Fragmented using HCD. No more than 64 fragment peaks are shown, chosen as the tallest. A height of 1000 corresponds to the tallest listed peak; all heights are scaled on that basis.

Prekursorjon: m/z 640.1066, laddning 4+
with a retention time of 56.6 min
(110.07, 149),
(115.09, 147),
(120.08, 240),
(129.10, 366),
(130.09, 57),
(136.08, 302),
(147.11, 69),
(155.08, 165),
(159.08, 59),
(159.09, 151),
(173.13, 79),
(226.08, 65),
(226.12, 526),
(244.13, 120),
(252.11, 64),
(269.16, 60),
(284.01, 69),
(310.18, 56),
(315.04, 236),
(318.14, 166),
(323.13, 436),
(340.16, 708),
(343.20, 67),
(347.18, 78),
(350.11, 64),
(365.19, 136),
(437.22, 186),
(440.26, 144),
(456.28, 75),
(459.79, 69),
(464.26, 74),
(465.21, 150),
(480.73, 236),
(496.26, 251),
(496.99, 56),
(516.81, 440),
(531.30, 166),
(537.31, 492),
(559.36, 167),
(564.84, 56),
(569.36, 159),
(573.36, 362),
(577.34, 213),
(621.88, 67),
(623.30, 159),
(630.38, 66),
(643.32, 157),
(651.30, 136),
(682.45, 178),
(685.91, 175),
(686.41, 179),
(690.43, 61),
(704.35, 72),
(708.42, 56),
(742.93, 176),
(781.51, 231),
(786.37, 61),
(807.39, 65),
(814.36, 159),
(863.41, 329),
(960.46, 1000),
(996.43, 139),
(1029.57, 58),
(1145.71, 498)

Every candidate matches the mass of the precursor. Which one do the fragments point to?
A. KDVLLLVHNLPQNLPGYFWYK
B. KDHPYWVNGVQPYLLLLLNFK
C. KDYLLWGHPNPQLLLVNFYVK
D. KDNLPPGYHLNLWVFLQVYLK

Which one? A, KDVLLLVHNLPQNLPGYFWYK. Matched b and y fragment ions: 20 for A, 2 for B, 2 for C and 2 for D.

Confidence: 99%
Ions assigned:
110.07  Imm-H
120.08  Imm-F
129.10  y1-H2O
130.09  y1-NH3
136.08  Imm-Y
147.11  y1
155.08  internal-PG
159.09  Imm-W
226.12  b2-H2O
244.13  b2
252.11  internal-HN
310.18  y2
318.14  internal-PGY
340.16  internal-PQN
343.20  b3
365.19  internal-HNL
456.28  b4
459.79  b8 2+
464.26  internal-LVHN
465.21  internal-PGYF
480.73  y7 2+
496.26  y3
516.81  b9 2+
564.84  b10-NH3 2+
569.36  b5
573.36  b10 2+
621.88  b11 2+
643.32  y4
682.45  b6
685.91  b12 2+
686.41  b12 2+ isotope
742.93  b13 2+
781.51  b7
814.36  internal-PGYFWY
863.41  y6
960.46  y7
1145.71  b10